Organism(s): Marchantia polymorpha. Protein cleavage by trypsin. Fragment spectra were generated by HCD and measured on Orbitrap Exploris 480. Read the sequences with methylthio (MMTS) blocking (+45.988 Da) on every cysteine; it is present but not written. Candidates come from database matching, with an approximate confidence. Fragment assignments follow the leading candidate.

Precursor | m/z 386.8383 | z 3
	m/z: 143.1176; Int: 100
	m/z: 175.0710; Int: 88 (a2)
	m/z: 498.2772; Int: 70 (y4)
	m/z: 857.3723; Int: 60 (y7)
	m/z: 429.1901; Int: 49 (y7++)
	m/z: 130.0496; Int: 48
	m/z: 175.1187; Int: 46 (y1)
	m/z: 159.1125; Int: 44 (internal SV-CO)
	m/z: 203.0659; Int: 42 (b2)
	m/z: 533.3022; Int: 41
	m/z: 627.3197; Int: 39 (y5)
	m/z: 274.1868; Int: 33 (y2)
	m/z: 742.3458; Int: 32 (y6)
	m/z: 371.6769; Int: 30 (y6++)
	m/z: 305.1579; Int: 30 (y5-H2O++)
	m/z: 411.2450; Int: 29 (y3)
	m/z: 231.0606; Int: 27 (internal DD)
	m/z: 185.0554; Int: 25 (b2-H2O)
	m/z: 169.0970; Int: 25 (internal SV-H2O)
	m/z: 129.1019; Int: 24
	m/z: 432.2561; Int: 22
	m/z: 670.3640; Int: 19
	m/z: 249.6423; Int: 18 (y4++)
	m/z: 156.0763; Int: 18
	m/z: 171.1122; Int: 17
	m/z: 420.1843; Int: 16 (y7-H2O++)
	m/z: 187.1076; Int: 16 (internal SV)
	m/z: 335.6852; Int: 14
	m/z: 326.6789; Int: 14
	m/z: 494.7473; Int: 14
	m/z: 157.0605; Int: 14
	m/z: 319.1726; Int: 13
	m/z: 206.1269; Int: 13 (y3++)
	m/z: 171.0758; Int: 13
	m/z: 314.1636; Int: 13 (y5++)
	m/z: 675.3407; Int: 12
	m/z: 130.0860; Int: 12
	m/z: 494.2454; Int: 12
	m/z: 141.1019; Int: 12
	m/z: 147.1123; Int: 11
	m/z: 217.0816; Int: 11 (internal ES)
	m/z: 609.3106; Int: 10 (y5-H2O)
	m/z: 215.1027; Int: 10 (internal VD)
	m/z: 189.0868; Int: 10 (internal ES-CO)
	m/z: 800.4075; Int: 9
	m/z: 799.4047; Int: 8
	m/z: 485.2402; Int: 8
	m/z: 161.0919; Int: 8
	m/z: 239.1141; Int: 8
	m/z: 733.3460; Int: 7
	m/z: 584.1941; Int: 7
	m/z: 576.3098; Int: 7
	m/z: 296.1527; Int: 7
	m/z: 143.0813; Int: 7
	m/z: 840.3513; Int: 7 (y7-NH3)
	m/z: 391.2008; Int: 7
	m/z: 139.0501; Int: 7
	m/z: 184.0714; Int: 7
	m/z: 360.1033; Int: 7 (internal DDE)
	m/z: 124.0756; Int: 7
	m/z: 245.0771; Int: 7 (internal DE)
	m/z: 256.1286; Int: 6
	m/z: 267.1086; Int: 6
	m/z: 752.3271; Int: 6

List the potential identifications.
DSVDDESHVR - 99%

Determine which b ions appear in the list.
b2.